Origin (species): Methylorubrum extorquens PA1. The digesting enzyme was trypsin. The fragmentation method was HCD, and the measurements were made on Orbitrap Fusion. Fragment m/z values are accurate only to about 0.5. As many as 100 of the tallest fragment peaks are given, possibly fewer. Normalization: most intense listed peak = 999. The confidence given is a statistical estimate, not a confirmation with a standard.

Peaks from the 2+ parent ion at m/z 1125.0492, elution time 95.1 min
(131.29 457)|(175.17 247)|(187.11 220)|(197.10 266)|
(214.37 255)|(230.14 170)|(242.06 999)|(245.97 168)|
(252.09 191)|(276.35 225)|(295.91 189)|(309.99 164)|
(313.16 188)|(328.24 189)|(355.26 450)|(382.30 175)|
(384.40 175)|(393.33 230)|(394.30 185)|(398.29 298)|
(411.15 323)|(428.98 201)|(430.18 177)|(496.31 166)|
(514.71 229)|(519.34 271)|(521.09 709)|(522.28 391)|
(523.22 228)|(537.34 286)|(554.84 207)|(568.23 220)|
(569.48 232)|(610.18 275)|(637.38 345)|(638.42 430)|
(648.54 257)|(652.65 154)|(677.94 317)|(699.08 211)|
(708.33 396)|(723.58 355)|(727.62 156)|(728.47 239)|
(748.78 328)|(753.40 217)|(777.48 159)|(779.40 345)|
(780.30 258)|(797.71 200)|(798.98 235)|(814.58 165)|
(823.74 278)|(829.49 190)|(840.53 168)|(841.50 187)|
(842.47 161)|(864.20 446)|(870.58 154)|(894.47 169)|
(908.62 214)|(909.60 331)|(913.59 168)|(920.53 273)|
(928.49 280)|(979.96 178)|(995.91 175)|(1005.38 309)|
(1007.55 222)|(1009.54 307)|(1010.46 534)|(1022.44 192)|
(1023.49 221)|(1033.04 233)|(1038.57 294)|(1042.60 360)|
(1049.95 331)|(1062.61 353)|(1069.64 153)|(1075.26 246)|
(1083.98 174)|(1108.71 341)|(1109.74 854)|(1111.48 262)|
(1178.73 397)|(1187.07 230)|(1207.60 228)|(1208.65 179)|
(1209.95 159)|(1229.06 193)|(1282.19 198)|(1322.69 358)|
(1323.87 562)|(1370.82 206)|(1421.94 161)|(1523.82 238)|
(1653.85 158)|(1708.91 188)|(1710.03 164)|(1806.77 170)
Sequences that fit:
#1 LQLADGETVDVVTEAADEFAR | near certain, 99%
Mods: none; Molecular formula: C96H153N25O37; Calculated monoisotopic mass: 2248.0859 Da; Mass error: -0.9 ppm; Intensity explained: 22%; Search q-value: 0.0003; From protein: Formate dehydrogenase (BK022_15260, A0A1S1NZ31); Stretches of unproven order: L1-Q2, A4-D5, G6-V9, T13-E14, D17-E18, F19-A20
Peak annotations:
b2: 242.06
b3: 355.26
y6: 708.33
b10: 1042.60
y12: 1322.69
y5: 637.38
y7: 779.40
y10: 1108.71
y9: 1009.54
a4: 398.29
y1: 175.17
b15-18: 1523.82
y3: 393.33
y11: 1207.60
y10(2+): 554.84
y16: 1708.91
y11+i: 1208.65
y16+i: 1710.03